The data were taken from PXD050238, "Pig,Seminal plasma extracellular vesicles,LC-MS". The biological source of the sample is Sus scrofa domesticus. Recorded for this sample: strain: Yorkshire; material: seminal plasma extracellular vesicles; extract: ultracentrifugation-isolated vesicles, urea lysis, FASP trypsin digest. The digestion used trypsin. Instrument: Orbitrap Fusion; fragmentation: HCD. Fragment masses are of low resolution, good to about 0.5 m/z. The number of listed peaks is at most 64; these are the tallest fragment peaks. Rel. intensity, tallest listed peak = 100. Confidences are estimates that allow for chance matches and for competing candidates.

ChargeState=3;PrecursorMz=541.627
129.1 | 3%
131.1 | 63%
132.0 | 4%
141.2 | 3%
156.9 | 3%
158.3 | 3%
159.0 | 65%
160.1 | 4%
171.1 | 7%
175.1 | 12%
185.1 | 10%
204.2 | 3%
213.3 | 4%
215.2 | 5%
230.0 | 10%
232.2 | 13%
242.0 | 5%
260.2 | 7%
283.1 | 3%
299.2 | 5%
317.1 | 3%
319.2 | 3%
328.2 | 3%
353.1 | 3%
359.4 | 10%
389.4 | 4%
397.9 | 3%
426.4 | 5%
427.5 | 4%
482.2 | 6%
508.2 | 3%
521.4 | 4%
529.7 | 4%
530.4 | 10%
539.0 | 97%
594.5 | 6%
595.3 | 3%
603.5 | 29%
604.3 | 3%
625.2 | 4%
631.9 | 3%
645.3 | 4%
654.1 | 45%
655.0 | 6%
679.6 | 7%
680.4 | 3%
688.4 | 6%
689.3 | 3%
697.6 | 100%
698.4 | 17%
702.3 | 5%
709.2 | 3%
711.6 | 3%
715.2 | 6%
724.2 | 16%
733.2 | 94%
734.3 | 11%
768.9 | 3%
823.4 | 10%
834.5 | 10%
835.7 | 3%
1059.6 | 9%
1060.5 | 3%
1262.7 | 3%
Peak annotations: y1 175.1 | y2 232.2 | y7 2+ 397.9 | y10 2+ 539.0 | y11 2+ 603.5 | y12 2+ 654.1 | y14 2+ 733.2 | b2 159.0 | b3 230.0 | b4 317.1 | y2-NH3 215.2 | y3-NH3 328.2 | y8-NH3 834.5 | y10-NH3 1059.6 | b4-H2O 299.2 | a2 131.1 | y6 or y13 2+ 697.6 | y8-NH3 iso1 835.7 | y10-NH3 iso1 1060.5
Peptide call: SAASTEPQGPRPVLGR
How sure: 99%
Other candidates: none found
PTMs: none
Explained intensity: 71%
Bond coverage: 8 of 15
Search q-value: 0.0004
Neutral mass: 1621.859 Da